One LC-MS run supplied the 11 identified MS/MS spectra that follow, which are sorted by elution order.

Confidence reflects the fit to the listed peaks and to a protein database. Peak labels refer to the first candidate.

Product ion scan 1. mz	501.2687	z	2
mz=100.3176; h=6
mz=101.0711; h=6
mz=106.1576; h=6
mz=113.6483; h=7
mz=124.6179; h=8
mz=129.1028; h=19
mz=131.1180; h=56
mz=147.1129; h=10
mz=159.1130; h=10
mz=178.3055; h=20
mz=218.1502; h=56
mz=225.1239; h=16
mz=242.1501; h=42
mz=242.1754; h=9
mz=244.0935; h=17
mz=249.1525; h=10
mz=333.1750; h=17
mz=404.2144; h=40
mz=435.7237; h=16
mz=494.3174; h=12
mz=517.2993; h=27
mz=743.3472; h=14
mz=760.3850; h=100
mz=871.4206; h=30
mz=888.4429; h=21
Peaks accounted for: y7 (760.3850), y2 (218.1502), b2 (242.1501), y4 (404.2144), y8-NH3 (871.4206), y5 (517.2993), y8 (888.4429), y1-H2O (129.1028), int(NE) (244.0935), y3 (333.1750), b2-NH3 (225.1239), y8-H2O 2+ (435.7237), y1 (147.1129), imm Q (101.0711)
Interpretation: LQNELADAK
ID confidence: confident
Chemical formula: C42H72N12O16

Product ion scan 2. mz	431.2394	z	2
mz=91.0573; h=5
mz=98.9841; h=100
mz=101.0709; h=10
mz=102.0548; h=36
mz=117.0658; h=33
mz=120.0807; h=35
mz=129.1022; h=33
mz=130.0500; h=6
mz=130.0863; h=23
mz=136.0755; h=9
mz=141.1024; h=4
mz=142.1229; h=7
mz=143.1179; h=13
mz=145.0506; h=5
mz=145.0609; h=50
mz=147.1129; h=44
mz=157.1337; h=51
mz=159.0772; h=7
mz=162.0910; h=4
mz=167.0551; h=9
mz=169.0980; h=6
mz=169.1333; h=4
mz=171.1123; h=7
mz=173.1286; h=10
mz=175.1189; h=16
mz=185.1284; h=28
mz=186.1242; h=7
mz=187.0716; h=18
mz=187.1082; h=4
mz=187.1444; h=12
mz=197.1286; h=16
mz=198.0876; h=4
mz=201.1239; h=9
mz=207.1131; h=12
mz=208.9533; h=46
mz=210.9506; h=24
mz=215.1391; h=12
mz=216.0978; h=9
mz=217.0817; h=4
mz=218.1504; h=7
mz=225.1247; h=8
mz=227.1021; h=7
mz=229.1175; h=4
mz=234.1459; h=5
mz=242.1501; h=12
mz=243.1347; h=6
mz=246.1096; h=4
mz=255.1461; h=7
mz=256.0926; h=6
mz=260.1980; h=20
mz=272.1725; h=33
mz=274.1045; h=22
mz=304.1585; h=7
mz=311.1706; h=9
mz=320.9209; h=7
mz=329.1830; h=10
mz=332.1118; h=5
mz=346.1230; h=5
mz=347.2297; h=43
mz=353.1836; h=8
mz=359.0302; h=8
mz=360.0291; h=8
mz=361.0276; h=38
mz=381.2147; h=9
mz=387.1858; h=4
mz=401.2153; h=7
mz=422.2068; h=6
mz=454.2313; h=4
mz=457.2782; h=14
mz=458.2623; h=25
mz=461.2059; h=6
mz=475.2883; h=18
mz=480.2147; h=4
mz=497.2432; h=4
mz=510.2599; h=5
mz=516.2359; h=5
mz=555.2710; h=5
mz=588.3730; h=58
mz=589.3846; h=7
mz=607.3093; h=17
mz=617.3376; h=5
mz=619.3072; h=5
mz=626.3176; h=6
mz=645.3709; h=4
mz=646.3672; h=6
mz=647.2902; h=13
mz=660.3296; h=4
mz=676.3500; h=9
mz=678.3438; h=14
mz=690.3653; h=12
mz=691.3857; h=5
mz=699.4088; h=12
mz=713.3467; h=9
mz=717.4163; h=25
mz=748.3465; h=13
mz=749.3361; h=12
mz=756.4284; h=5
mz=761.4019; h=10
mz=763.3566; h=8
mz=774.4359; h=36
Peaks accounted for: y5 (588.3730), b2 (145.0609), y1 (147.1129), y3 (347.2297), y7 (774.4359), imm E (102.0548), y1-H2O (129.1022), a2 (117.0658), y6 (717.4163), y4-NH3 (458.2623), y1-NH3 (130.0863), b3 (274.1045), y2 (260.1980), y4 (475.2883), y4-H2O (457.2782), y6-H2O (699.4088), int(LQS) (329.1830), imm Q (101.0709), int(LQS-H2O) (311.1706), b3-H2O (256.0926), y7-H2O (756.4284), a3 (246.1096), b4 (387.1858)
Interpretation: SGELQSIK
ID confidence: confident
Chemical formula: C36H64N10O14

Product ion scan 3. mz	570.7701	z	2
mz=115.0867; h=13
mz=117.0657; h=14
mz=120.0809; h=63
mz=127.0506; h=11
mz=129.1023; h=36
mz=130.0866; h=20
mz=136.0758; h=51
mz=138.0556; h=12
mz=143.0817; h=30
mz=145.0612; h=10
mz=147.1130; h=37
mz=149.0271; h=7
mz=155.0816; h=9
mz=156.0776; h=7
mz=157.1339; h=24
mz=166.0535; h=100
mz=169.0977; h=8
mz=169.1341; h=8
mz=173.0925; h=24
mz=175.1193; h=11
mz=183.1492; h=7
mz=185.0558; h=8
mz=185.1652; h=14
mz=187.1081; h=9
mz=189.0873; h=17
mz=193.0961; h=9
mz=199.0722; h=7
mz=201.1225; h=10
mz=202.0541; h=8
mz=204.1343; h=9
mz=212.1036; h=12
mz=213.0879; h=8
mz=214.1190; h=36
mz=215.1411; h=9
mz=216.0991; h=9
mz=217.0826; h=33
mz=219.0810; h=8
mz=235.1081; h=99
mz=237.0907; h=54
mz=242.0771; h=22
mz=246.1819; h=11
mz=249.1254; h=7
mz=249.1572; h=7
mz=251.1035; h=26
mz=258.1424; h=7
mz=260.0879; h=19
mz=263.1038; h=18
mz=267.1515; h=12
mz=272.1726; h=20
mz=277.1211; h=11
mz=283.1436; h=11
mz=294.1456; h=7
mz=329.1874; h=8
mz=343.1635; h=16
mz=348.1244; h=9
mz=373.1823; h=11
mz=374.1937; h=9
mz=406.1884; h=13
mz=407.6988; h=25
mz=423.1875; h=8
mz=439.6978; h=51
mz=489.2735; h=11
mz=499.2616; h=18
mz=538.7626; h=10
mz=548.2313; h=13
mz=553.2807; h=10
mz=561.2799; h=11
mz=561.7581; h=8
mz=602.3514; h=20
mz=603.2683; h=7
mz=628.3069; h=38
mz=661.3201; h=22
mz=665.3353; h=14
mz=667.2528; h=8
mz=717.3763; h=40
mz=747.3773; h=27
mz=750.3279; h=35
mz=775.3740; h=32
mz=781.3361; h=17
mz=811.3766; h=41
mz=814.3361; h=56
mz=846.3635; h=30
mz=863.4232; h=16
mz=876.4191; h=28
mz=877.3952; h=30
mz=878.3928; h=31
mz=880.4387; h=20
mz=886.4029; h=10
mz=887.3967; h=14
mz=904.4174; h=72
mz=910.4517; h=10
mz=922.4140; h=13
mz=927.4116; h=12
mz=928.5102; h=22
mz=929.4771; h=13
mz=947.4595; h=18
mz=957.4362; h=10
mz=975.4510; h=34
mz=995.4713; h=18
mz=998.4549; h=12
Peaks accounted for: imm F (120.0809), y6 (814.3361), y1 (147.1130), b3 (214.1190), y1-H2O (129.1023), y6-CH4SO (750.3279), b2 (143.0817), y1-NH3 (130.0866), a2 (115.0867), y8 (998.4549), y7 (927.4116), prec-H2O 2+ (561.7581), y5 (667.2528), y3 (423.1875), y2-H2O (258.1424)
Interpretation: AAAIFDEM[+15.9949]EK
ID confidence: confident
Chemical formula: C49H77N11O18S

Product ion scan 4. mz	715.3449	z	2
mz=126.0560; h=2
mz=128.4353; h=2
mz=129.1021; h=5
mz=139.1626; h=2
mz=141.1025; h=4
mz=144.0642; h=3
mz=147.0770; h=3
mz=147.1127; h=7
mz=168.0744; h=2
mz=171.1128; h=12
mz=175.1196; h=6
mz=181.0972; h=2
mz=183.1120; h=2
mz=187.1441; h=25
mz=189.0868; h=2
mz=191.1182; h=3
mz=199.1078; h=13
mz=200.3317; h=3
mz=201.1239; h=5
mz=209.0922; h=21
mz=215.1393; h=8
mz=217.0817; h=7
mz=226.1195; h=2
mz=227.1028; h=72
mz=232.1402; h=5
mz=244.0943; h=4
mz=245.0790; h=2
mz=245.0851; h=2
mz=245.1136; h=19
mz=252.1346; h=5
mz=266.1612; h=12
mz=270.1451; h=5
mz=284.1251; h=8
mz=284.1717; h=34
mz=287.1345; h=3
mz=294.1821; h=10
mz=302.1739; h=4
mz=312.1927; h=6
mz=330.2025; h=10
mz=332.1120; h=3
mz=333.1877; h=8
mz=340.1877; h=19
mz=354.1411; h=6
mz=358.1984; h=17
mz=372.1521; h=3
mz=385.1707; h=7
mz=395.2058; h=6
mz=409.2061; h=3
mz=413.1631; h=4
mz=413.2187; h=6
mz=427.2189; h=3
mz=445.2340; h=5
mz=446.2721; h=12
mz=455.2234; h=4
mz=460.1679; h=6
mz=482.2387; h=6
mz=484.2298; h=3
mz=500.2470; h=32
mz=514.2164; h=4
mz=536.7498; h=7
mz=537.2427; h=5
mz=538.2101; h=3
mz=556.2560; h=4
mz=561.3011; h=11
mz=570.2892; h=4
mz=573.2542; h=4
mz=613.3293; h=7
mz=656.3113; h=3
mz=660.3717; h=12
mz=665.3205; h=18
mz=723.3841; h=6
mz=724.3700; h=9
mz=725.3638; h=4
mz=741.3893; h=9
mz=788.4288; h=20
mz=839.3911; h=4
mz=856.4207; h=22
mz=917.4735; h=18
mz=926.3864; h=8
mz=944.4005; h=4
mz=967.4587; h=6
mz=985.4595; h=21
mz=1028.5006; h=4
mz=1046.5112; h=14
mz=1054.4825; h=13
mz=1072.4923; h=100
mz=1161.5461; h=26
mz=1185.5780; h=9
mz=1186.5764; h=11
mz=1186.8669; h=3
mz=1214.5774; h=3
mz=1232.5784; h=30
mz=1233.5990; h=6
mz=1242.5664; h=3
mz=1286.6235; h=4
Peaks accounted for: y9 (1072.4923), b2-H2O (227.1028), y2 (284.1717), y4 (500.2470), int(TL-CO) (187.1441), y7 (856.4207), y8 (985.4595), b2 (245.1136), b3-H2O (340.1877), b3 (358.1984), y9-H2O (1054.4825), y2-H2O (266.1612), y10 13C (1186.5764), a3 (330.2025), y10 (1185.5780), y6-NH3 (724.3700), y6 (741.3893), int(TL) (215.1393), y1 (147.1127), y5 (613.3293), int(SE) (217.0817), y9 2+ (536.7498), y6-H2O (723.3841), int(SEH) (354.1411), y8-H2O (967.4587), y4-H2O (482.2387), y3 (413.2187), y3-H2O (395.2058), int(SEDQ) (460.1679), y1-H2O (129.1021), int(LS) (201.1239), b4 (445.2340), y11 (1286.6235), int(DQ) (244.0943), y7-NH3 (839.3911), int(TLS) (302.1739), b5-H2O (556.2560), int(SED) (332.1120), b4-H2O (427.2189), y8-H2O 2+ (484.2298), b1 (144.0642), int(SE-CO) (189.0868), int(LS-H2O) (183.1120), int(ED) (245.0790)
Interpretation: [+42.0106]-TTLSEDQISEHK
ID confidence: confident
Chemical formula: C59H96N16O25

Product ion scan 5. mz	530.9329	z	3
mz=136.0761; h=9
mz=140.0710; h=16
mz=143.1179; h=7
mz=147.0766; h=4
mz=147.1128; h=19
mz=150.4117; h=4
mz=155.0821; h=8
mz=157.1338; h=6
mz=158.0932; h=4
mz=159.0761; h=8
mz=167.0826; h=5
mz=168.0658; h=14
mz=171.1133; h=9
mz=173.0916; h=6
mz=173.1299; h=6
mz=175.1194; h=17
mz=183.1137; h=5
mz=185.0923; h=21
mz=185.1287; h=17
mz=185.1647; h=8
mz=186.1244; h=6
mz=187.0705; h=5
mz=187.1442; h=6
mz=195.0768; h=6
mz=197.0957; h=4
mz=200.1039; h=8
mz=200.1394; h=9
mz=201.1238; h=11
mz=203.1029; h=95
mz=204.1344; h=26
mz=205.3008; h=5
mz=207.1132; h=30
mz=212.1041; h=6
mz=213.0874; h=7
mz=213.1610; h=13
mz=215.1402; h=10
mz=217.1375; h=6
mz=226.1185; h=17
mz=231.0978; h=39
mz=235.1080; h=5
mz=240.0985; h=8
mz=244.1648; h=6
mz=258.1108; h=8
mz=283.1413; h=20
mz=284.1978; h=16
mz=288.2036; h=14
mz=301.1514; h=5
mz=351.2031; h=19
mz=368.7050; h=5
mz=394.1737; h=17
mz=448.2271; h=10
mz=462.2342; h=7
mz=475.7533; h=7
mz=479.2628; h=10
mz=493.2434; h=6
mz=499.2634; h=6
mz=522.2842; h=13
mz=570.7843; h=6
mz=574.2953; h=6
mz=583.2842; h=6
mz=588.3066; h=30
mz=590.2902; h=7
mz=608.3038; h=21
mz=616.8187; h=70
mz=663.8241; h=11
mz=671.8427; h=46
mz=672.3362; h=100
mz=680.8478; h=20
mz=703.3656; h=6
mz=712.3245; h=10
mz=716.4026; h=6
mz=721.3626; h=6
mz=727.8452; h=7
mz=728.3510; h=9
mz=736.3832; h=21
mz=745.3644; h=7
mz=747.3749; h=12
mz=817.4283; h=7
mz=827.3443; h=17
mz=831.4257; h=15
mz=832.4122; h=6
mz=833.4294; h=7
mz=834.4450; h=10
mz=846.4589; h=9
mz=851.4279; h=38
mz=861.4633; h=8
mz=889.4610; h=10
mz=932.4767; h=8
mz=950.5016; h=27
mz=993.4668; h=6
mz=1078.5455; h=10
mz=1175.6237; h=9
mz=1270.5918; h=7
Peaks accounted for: y12-NH3 2+ (672.3362), a2 (203.1029), y11 2+ (616.8187), y12-H2O 2+ (671.8427), b2 (231.0978), y7 (851.4279), y10 2+ (588.3066), y8 (950.5016), y5 (608.3038), y12 2+ (680.8478), int(PQ) (226.1185), y1 (175.1194), y9 (1078.5455), y10 (1175.6237), int(GP) (155.0821), y8-H2O (932.4767), y8 2+ (475.7533), y13 2+ (745.3644), y7-H2O (833.4294), y5-H2O (590.2902), b2-H2O (213.0874), y6 2+ (368.7050), y1-NH3 (158.0932)
Interpretation: TEQGPQVDKTQFGR
ID confidence: probable
Chemical formula: C67H107N21O24

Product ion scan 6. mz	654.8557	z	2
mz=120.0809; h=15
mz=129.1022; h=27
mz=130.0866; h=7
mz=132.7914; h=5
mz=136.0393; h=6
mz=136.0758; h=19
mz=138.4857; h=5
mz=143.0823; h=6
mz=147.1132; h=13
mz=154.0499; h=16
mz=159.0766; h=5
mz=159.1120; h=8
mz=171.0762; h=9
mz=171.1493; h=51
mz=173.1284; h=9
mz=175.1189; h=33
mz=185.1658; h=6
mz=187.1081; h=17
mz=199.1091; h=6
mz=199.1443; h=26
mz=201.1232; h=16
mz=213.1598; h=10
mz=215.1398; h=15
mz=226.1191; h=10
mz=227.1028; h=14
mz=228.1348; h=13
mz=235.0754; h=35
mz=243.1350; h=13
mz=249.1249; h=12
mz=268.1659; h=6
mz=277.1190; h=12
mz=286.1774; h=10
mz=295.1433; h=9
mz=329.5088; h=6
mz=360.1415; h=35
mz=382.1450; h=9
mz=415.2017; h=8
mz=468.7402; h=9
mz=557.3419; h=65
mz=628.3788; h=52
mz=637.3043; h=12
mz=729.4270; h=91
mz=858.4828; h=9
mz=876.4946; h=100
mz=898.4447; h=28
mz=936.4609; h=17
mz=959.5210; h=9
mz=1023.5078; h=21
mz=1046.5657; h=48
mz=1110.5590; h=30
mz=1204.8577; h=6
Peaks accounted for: y8 (876.4946), y7 (729.4270), y5 (557.3419), y6 (628.3788), a2 (171.1493), y10-CH4SO (1046.5657), int(SM[+15.9949]) (235.0754), y1 (175.1189), y10 (1110.5590), b2 (199.1443), int(VS) (187.1081), imm F (120.0809), int(FT) (249.1249), b3 (286.1774), int(SM[+15.9949]F) (382.1450), y8-H2O (858.4828), b4-H2O (415.2017), int(VS-CO) (159.1120), int(PT) (199.1091), b3-H2O (268.1659)
Interpretation: VVSM[+15.9949]FTAPTAIR
ID confidence: confident
Chemical formula: C58H97N15O17S

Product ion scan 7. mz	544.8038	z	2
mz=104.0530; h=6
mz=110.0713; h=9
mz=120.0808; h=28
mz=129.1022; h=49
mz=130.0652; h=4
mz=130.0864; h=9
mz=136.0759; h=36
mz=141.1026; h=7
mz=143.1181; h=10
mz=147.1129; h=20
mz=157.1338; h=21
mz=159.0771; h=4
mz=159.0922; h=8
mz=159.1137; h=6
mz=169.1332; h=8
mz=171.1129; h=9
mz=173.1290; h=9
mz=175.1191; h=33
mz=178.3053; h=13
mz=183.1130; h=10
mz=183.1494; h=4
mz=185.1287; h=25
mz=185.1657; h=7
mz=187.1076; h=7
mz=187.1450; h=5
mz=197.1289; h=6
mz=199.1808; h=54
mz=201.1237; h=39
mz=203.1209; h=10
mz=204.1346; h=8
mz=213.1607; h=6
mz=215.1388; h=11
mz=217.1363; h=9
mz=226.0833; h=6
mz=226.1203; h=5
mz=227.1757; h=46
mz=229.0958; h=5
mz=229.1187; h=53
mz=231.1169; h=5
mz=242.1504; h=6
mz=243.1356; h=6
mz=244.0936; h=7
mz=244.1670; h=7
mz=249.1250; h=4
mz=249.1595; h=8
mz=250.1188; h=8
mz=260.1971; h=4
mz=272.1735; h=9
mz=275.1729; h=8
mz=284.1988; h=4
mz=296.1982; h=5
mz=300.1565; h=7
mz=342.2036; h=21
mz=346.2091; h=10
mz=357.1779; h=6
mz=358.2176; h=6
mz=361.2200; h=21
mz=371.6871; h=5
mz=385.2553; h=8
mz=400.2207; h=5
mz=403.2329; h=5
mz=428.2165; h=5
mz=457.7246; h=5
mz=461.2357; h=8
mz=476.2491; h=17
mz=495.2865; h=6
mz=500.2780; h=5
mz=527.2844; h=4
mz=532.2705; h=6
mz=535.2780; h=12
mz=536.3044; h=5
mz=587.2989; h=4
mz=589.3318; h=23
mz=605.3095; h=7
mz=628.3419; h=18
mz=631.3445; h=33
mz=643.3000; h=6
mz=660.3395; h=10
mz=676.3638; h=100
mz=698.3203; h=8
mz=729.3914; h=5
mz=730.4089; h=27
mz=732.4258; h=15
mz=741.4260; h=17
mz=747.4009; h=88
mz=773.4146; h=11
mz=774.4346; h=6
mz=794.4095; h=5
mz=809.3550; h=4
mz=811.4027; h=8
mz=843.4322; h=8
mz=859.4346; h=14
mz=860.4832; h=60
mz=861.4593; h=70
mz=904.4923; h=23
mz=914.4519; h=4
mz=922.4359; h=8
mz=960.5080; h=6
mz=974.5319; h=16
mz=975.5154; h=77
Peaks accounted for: y6 (676.3638), y7 (747.4009), y9 (975.5154), y8 (860.4832), b2 (229.1187), a2 (201.1237), y1 (175.1191), y5 (589.3318), y3 (361.2200), b3 (342.2036), y4 (476.2491), int(DLA) (300.1565), b5 (500.2780), y7-H2O (729.3914)
Interpretation: LDLASLDSVR
ID confidence: confident
Chemical formula: C46H81N13O17

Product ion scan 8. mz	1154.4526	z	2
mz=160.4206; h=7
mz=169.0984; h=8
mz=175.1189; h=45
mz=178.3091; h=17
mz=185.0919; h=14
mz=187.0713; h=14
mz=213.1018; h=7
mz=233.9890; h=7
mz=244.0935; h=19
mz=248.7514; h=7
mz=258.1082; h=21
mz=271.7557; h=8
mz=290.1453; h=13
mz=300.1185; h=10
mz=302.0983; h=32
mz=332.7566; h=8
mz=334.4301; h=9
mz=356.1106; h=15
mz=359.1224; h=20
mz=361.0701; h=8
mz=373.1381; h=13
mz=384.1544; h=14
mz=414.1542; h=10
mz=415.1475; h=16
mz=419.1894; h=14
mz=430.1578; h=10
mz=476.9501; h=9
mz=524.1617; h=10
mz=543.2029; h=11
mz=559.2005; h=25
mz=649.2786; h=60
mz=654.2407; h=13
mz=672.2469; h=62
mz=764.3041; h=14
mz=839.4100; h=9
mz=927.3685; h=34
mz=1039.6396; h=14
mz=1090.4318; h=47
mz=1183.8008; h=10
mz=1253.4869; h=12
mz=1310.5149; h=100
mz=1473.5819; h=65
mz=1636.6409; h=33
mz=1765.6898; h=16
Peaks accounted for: y10 (1310.5149), y11 (1473.5819), b6 (672.2469), y5 (649.2786), y8 (1090.4318), y1 (175.1189), y7 (927.3685), y12 (1636.6409), int(ADD) (302.0983), int(QE) (258.1082), int(DDQ) (359.1224), int(DQ) (244.0935), y13 (1765.6898), b4 (415.1475), y3 (419.1894), y6 (764.3041), int(AD) (187.0713), int(YYG) (384.1544), b2 (185.0919), b6-H2O (654.2407), y2 (290.1453), int(DQE) (373.1381), y9 (1253.4869), b5 (543.2029), int(ADDQ) (430.1578), b3 (300.1185)
Interpretation: [+42.0106]-AADDQEYYGYYYDTEEDR
ID confidence: confident
Chemical formula: C101H130N22O41

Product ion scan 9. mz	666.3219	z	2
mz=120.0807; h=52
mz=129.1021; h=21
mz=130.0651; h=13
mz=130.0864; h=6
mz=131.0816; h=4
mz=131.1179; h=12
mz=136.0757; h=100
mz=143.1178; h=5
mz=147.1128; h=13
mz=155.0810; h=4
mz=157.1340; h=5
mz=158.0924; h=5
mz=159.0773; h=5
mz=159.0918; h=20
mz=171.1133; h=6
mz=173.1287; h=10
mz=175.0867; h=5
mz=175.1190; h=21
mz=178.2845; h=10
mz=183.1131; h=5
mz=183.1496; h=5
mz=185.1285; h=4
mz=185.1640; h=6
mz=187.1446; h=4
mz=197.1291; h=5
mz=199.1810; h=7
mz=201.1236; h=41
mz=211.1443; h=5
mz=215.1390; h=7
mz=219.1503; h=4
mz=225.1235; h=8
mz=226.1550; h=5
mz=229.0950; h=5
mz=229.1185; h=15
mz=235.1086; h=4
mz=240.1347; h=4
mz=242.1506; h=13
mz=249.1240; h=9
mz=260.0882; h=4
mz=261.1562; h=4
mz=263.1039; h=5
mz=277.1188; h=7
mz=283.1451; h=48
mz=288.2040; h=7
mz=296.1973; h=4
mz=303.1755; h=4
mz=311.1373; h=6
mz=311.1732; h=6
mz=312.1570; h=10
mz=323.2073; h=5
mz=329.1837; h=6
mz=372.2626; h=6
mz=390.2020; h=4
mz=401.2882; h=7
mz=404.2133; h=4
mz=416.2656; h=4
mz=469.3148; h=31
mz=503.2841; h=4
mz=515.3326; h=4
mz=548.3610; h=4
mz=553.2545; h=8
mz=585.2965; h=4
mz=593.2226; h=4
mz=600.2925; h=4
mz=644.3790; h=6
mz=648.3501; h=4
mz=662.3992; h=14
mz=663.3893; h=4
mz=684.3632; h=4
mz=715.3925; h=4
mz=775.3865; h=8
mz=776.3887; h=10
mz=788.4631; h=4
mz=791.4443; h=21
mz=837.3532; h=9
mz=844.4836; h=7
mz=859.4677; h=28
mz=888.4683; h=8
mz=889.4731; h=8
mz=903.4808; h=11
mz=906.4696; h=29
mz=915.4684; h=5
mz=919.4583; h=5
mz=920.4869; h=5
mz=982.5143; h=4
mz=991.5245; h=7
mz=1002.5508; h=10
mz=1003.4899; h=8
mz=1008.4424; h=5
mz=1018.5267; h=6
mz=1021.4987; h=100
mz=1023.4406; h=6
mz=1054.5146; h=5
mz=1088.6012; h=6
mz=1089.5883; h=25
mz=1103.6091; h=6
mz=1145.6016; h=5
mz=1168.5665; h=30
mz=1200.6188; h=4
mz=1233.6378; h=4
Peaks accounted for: imm Y (136.0757), y8 (1021.4987), imm F (120.0807), a2 (283.1451), y9 (1168.5665), y7 (906.4696), y1 (175.1190), y6 (791.4443), y5 (662.3992), y8-H2O (1003.4899), y7-H2O 13C (889.4731), y7-H2O (888.4683), y2 (288.2040), y3 (401.2882), b2 (311.1373), int(FD) (263.1039), y1-NH3 (158.0924), y4 (548.3610), int(FD-CO) (235.1086)
Interpretation: YFDDENFILR
ID confidence: confident
Chemical formula: C62H86N14O19

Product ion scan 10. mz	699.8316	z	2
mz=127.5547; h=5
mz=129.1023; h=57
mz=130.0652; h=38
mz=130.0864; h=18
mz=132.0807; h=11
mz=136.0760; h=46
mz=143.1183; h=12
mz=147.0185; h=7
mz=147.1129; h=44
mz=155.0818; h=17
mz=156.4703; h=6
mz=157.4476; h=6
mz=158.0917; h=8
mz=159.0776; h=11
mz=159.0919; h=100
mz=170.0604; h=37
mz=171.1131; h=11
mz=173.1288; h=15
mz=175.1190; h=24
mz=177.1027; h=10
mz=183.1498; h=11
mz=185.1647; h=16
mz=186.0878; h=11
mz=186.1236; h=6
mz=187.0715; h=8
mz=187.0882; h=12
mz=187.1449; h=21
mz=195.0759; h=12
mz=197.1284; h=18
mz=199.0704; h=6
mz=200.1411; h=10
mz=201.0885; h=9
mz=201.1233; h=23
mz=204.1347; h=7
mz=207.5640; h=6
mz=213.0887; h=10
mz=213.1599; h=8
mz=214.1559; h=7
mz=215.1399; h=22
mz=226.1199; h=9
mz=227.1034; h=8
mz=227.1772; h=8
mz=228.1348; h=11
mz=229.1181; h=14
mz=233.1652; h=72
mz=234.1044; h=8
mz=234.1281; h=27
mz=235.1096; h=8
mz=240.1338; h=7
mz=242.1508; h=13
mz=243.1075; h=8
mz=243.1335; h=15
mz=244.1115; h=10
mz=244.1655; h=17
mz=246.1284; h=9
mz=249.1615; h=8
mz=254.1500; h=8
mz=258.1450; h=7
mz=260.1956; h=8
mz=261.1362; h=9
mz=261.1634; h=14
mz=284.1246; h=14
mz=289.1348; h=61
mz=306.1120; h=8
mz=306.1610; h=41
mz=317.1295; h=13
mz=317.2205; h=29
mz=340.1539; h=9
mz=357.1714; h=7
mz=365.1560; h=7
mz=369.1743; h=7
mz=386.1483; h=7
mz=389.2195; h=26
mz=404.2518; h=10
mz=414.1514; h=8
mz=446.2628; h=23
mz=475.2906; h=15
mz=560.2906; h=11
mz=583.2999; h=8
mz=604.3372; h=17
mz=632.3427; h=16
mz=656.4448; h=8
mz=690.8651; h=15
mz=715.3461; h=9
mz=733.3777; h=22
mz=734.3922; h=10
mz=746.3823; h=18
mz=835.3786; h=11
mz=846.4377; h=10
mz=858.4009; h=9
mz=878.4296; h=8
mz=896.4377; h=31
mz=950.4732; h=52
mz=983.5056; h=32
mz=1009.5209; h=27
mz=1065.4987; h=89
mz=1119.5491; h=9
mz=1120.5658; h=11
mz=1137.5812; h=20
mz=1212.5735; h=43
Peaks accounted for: imm W (159.0919), y9 (1065.4987), y1-H2O (129.1023), y8 (950.4732), y1 (147.1129), y10 (1212.5735), a2 (306.1610), y3 (317.2205), y4 (446.2628), y1-NH3 (130.0864), y6 (746.3823), y5 (632.3427), y2 (260.1956)
Interpretation: WFDGFNWEGLK
ID confidence: confident
Chemical formula: C69H87N15O17

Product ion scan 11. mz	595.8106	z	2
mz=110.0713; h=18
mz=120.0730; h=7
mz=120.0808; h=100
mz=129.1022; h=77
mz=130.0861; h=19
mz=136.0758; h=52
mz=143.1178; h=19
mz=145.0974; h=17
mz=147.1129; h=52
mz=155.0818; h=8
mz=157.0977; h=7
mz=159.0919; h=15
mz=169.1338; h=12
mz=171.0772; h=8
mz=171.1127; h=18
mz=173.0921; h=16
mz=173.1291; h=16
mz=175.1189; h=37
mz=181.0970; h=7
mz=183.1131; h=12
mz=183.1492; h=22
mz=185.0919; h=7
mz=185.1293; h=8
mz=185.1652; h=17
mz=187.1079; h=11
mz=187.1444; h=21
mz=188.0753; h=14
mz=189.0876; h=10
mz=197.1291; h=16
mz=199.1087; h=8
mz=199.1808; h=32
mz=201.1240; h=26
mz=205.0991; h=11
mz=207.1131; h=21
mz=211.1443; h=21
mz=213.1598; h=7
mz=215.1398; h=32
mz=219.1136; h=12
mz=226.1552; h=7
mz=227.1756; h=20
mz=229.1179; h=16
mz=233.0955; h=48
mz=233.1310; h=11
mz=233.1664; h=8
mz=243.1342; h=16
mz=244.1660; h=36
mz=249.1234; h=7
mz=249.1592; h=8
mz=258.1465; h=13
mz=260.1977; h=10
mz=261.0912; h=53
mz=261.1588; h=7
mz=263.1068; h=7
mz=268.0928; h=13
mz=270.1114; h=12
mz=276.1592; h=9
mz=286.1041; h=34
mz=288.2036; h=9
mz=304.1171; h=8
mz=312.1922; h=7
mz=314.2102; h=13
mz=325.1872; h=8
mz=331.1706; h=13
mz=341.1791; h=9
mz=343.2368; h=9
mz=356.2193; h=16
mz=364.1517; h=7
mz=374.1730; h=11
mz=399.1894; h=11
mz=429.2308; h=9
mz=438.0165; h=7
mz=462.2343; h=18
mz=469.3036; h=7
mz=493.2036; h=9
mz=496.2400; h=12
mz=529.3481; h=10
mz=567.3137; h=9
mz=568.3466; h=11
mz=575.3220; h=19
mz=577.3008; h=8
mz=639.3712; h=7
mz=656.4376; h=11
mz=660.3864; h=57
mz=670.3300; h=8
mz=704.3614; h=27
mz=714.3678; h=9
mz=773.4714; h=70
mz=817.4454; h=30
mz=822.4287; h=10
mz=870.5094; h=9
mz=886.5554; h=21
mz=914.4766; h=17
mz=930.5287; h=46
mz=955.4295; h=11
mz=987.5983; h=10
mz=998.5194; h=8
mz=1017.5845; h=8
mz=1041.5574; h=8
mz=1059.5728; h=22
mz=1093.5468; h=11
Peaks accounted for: y1-H2O (129.1022), b2 (261.0912), y1 (147.1129), a2 (233.0955), y7 (930.5287), y6 (817.4454), y5 (704.3614), y8 (1059.5728), y4 (575.3220), y1-NH3 (130.0861), y3 (462.2343), int(ELL) (356.2193), imm W (159.0919), y2-H2O (258.1465), b3 (374.1730), y8-H2O (1041.5574), int(LLEL) (469.3036)
Interpretation: MELLELWEK
ID confidence: confident
Chemical formula: C55H87N11O16S

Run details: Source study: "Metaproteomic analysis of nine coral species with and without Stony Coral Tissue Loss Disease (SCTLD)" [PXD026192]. Experimental condition: organism: Diploria labyrinthiformis; material: coral nubbin (tissue with skeleton). Enzymatic digestion was performed using trypsin. Instrument | Orbitrap Fusion Lumos.